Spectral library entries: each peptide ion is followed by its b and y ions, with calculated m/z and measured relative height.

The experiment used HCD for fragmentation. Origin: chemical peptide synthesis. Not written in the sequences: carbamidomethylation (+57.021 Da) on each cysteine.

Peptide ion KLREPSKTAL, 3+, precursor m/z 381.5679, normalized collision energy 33
132.1019	78% [y(1)]
203.1390	35% [y(2)]
242.1863	2% [b(2)]
264.1686	3% [b(4)^2]
304.1867	6% [y(3)]
308.6869	4% [y(6)^2]
356.2110	12% [b(6)^2]
398.2874	5% [b(3)]
420.2585	22% [b(7)^2]
432.2816	6% [y(4)]
451.2587	20% [y(8)^2]
470.7823	16% [b(8)^2]
506.3009	10% [b(9)^2]
507.8008	58% [y(9)^2]
519.3137	7% [y(5)]
527.3300	8% [b(4)]
616.3665	8% [y(6)]
624.3828	3% [b(5)]
711.4148	100% [b(6)]
839.5098	12% [b(7)]
901.5101	3% [y(8)]

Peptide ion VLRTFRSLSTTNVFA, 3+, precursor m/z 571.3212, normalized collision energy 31
213.1598	1% [b(2)]
237.1234	30% [y(2)]
336.1918	1% [y(3)]
369.2609	1% [b(3)]
487.3007	1% [b(8)^2]
530.8167	1% [b(9)^2]
548.2933	1% [y(10)^2]
581.3406	4% [b(10)^2]
631.8644	7% [b(11)^2]
688.8859	99% [b(12)^2]
738.4201	100% [b(13)^2]
811.9543	7% [b(14)^2]

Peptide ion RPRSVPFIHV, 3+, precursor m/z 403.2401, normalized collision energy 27
118.0863	6% [y(1)]
205.6348	1% [b(3)^2]
249.1508	2% [b(4)^2]
255.1452	17% [y(2)]
298.6850	2% [b(5)^2]
306.6788	2% [y(5)^2]
347.2114	1% [b(6)^2]
368.2292	1% [y(3)]
420.7456	39% [b(7)^2]
477.2876	100% [b(8)^2]
477.7796	50% [y(8)^2]
526.3060	2% [y(9)^2]
545.8171	19% [b(9)^2]
612.3504	4% [y(5)]
840.4839	9% [b(7)]
953.5679	3% [b(8)]
954.5519	1% [y(8)]

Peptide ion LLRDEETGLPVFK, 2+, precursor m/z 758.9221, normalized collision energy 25
147.1128	24% [y(1)]
294.1812	61% [y(2)]
383.2765	4% [b(3)]
457.7325	3% [b(8)^2]
490.3024	66% [y(4)]
498.3035	4% [b(4)]
514.2745	10% [b(9)^2]
562.8010	17% [b(10)^2]
603.3865	2% [y(5)]
612.3351	8% [b(11)^2]
627.3461	3% [b(5)]
645.8381	3% [y(11)^2]
660.4079	2% [y(6)]
685.8694	4% [b(12)^2]
702.3801	8% [y(12)^2]
756.3887	9% [b(6)]
761.4556	9% [y(7)]
857.4363	3% [b(7)]
890.4982	2% [y(8)]
914.4578	10% [b(8)]
1019.5408	3% [y(9)]
1027.5419	100% [b(9)]
1223.6631	51% [b(11)]
1370.7314	20% [b(12)]

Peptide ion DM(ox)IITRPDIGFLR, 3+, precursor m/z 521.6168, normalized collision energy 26
175.1190	1% [y(1)]
218.1394	1% [y(3)^2]
246.6501	1% [y(4)^2]
263.0696	31% [b(2)]
288.2030	1% [y(2)]
373.6969	1% [b(6)^2]
376.1537	8% [b(3)]
409.2320	1% [y(7)^2]
435.2714	1% [y(3)]
479.7368	1% [b(8)^2]
487.2825	4% [y(8)^2]
489.2378	1% [b(4)]
492.2929	2% [y(4)]
536.2788	1% [b(9)^2]
537.8063	30% [y(9)^2]
564.7896	1% [b(10)^2]
590.2854	1% [b(5)]
594.3484	76% [y(10)^2]
605.3770	4% [y(5)]
650.8904	100% [y(11)^2]
720.4039	1% [y(6)]
724.4081	1% [y(12)^2]
746.3865	1% [b(6)]
817.4567	3% [y(7)]
958.4662	1% [b(8)]

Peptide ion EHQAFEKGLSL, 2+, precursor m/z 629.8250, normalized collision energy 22
110.0706	1% [immonium H]
132.1019	3% [y(1)]
219.1339	51% [y(2)]
267.1088	100% [b(2)]
332.2180	3% [y(3)]
389.2395	5% [y(4)]
395.1674	45% [b(3)]
464.2196	4% [b(8)^2]
466.2045	22% [b(4)]
496.7742	5% [y(9)^2]
517.3344	14% [y(5)]
520.7616	45% [b(9)^2]
564.2776	65% [b(10)^2]
565.3036	34% [y(10)^2]
613.2729	14% [b(5)]
646.3770	26% [y(6)]
742.3155	14% [b(6)]
793.4454	37% [y(7)]
864.4825	58% [y(8)]
870.4105	8% [b(7)]
927.4319	5% [b(8)]
992.5411	71% [y(9)]
1040.5160	26% [b(9)]
1127.5480	3% [b(10)]

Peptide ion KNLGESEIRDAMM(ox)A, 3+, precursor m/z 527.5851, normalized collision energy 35
237.0903	18% [y(2)]
243.1452	9% [b(2)]
315.1663	1% [b(6)^2]
356.2292	7% [b(3)]
413.2507	2% [b(4)]
514.2802	4% [b(9)^2]
542.2933	5% [b(5)]
571.7936	34% [b(10)^2]
607.3122	100% [b(11)^2]
629.3253	5% [b(6)]
672.8325	56% [b(12)^2]
746.3502	3% [b(13)^2]
758.3679	4% [b(7)]
823.3801	2% [y(7)]
1213.6172	2% [b(11)]